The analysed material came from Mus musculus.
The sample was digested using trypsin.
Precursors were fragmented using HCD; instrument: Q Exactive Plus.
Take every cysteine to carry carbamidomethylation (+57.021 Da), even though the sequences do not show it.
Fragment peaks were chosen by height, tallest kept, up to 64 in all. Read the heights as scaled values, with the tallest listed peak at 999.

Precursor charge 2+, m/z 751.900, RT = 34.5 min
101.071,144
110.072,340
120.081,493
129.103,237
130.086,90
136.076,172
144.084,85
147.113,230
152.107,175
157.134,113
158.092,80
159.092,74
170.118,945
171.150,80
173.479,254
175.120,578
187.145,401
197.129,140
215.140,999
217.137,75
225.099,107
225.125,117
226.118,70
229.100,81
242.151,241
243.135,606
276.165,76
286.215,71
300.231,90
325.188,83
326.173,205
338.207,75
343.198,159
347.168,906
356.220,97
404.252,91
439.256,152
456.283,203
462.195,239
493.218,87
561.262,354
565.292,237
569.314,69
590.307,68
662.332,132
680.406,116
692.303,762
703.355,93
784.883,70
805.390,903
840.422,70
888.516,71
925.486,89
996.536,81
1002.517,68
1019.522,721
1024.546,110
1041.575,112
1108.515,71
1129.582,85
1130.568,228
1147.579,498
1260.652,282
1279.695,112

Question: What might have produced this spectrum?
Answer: EIIQK[hydroxyisobutyryl]LMVDGDR
Reliability: 90%
Other possibilities: n/a

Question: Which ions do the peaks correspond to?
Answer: Q immonium (101.071); y1-NH3 (158.092); y1 (175.120); a2 (215.140); b2-H2O (225.125); internal IQ (242.151); b2 (243.135); b3-H2O (338.207); internal QK[hydroxyisobutyryl] (343.198); y3 (347.168); b3 (356.220); internal IQK[hydroxyisobutyryl] (456.283); y4 (462.195); y5 (561.262); y9-H2O++ (565.292); b5-H2O (680.406); y6 (692.303); y7 (805.390); y8 (1019.522); y9 (1147.579); y10 (1260.652)